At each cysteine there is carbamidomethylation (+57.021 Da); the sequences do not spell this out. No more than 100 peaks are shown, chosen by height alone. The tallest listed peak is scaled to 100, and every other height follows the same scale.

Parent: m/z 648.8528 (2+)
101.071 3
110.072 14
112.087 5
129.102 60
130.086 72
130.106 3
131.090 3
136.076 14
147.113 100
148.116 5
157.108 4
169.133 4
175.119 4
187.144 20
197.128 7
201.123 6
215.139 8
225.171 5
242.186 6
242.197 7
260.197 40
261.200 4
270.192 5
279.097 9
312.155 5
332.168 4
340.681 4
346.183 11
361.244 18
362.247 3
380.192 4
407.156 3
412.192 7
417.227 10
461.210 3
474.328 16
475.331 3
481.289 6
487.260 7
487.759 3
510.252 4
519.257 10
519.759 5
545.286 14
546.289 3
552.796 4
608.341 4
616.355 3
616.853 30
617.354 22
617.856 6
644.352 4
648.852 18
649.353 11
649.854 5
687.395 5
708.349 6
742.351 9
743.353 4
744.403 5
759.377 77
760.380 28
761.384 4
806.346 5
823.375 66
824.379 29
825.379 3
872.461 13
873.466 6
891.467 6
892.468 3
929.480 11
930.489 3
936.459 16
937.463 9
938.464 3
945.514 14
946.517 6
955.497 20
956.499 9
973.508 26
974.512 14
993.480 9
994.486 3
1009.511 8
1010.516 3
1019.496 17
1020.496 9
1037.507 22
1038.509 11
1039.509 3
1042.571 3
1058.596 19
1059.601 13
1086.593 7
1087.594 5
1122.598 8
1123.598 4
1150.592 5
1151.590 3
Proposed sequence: RLM(+15.99)QYDITIK (0.99)
Modified residues: oxidation on M3 | Chemical formula: C57H97N15O17S | Bonds covered: 8 of 9 | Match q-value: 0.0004 | Protein match: Inter-alpha-trypsin inhibitor heavy chain H1 (Itih1, Q61702) | Location: 168-177 | Protein's organism: Mus musculus | Measured neutral mass: 1295.691 Da | Stretches of unproven order: R1-L2
Peak assignments: 147.11 (y1), 759.38 (b6-CH4SO), 130.09 (y1-NH3), 823.38 (b6), 129.10 (y1-H2O), 260.20 (y2), 616.85 (prec-CH4SO²⁺), 824.38 (b6 iso1), 760.38 (b6-CH4SO iso1), 973.51 (b8-CH4SO), 617.35 (prec-CH4SO²⁺ iso1), 1037.51 (b8), 187.14 (int. IT-CO), 648.85 (prec²⁺), 361.24 (y3), 1019.50 (b8-H2O), 936.46 (b7), 474.33 (y4), 136.08 (Imm-Y), 974.51 (b8-CH4SO iso1), 545.29 (b4), 872.46 (b7-CH4SO), 1038.51 (b8 iso1), 649.35 (prec²⁺ iso1), 519.26 (b8²⁺), 417.23 (b3), 937.46 (b7 iso1), 279.10 (int. YD), 1020.50 (b8-H2O iso1), 1122.60 (a9), 1009.51 (a8), 215.14 (int. IT), 1086.59 (b9-CH4SO), 197.13 (int. IT-H2O), 412.19 (b6²⁺), 242.20 (a2), 242.19 (y2-H2O), 708.35 (b5), 873.47 (b7-CH4SO iso1), 481.29 (b4-CH4SO), 617.86 (prec-CH4SO²⁺ iso2), 806.35 (b6-NH3), 148.12 (y1 iso1), 1087.59 (b9-CH4SO iso1), 649.85 (prec²⁺ iso2), 112.09 (Imm-R-NH3), 270.19 (b2), 519.76 (b8²⁺ iso1), 1150.59 (b9), 644.35 (b5-CH4SO), 261.20 (y2 iso1), 510.25 (b8-H2O²⁺), 761.38 (b6-CH4SO iso2), 1123.60 (a9 iso1), 1151.59 (b9 iso1), 1010.52 (a8 iso1), 101.07 (Imm-Q), 362.25 (y3 iso1), 938.46 (b7 iso2), 475.33 (y4 iso1), 1039.51 (b8 iso2), 825.38 (b6 iso2), 130.11 (y1-H2O iso1), 407.16 (int. QYD), 546.29 (b4 iso1), 131.09 (y1-NH3 iso1)

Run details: The sample material stems from Mus musculus. Experimental condition: strain: CD1; material: plasma; extract: heparin-bound fraction; health: normal pancreas. The sample was digested using trypsin. Instrument = Q Exactive.